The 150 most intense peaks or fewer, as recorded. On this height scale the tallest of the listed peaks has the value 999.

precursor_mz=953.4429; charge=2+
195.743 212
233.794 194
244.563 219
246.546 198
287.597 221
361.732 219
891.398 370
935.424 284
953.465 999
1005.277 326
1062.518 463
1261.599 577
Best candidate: SNSDLQAQTASQSQSPEK (60%)
Fragment matches: 1062.52 is y_10, 1261.60 is y_12

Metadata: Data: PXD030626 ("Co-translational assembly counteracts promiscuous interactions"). Material from Saccharomyces cerevisiae was analysed. The sample: material: affinity pull-down eluate. The protease used was trypsin. For these measurements the instrument was Orbitrap Fusion Lumos. Processing: isotope clusters collapsed and converted to charge 1; other peaks left as measured.